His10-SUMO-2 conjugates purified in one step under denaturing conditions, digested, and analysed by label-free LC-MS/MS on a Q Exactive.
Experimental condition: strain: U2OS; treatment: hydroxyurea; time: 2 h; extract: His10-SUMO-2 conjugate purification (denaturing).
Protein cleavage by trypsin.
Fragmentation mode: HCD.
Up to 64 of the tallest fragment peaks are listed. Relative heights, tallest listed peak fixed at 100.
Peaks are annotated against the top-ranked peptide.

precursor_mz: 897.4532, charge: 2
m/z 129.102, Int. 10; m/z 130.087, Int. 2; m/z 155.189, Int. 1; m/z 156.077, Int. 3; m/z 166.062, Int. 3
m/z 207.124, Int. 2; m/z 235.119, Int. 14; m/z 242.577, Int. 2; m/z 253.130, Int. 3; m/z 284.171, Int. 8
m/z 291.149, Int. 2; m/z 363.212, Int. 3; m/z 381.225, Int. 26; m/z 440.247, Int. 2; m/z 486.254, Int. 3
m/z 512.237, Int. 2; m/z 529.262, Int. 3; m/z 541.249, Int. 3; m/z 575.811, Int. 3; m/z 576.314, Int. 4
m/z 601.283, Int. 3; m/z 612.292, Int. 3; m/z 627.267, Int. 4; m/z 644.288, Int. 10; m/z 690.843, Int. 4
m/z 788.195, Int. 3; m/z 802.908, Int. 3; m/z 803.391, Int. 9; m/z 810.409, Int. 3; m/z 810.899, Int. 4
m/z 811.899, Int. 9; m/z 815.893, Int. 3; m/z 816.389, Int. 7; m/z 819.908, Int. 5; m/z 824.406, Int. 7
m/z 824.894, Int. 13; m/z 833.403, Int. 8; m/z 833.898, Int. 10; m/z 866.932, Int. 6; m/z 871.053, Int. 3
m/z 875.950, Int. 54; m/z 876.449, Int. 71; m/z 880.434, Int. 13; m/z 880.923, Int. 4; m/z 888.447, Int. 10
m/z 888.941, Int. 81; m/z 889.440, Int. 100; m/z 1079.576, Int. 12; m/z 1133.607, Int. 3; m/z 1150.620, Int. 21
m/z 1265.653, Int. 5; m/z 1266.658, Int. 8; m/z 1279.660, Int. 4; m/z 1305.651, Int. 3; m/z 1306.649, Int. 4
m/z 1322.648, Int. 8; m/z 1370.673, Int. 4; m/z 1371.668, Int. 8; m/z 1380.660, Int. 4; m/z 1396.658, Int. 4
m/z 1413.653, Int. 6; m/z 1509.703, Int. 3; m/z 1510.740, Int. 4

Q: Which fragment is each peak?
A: 129.102 (a1), 130.087 (y1-17), 284.171 (y2), 363.212 (y3-18), 381.225 (y3), 512.237 (b4-17), 529.262 (b4), 541.249 (y4), 575.811 (y10(2+)), 576.314 (y10(2+) isotope), 612.292 (y5), 627.267 (b5-17), 644.288 (b5), 690.843 (y12(2+)), 810.409 (y14-18(2+)), 810.899 (y14-17(2+)), 815.893 (b14-17(2+)), 824.406 (b14(2+)), 888.447 (precursor-18(2+)), 888.941 (precursor-17(2+)), 889.440 (precursor-17(2+) isotope), 1079.576 (y9), 1133.607 (y10-17), 1150.620 (y10), 1265.653 (y11), 1380.660 (y12), 1396.658 (b12-17), 1413.653 (b12), 1509.703 (y13), 1510.740 (b13)

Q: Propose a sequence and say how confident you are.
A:
* [+43.0058]-IKEDDAPRTIAC[+57.0215]PHK	almost certain

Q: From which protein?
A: Transcriptional repressor protein YY1 (YY1, P25490), residues 287 to 301.